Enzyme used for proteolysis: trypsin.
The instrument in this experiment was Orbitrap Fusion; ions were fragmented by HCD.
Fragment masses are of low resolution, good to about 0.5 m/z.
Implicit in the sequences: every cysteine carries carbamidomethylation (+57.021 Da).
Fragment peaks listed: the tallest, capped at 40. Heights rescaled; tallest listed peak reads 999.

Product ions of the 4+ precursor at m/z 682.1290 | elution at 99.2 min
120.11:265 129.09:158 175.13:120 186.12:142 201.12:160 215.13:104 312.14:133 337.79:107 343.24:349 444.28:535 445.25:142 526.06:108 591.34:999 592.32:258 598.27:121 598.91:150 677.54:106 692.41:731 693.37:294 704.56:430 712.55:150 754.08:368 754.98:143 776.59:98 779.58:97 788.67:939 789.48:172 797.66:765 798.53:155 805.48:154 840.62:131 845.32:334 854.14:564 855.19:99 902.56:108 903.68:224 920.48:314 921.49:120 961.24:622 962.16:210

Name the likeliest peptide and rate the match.
1. GKLDGSAIRVPTPDVSLVDLTFTPAR (confidence 0.99)

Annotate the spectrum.
ion	m/z
y1	175.13
y3	343.24
y4	444.28
y5	591.34
y6	692.41
y7	805.48
y8	920.48
b2	186.12
b12²⁺	598.27
b14²⁺	704.56
b15²⁺	754.08
b16²⁺	797.66
b17²⁺	854.14
b18²⁺	903.68
b19²⁺	961.24
b21³⁺	712.55
y8-H2O	902.56
b16-H2O²⁺	788.67
immonium F	120.11
y4 13C	445.25
y5 13C	592.32
y6 13C	693.37
y8 13C	921.49

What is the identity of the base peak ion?
mz=591.34; ion=y5; description=the last 5 residues (FTPAR), charge 1+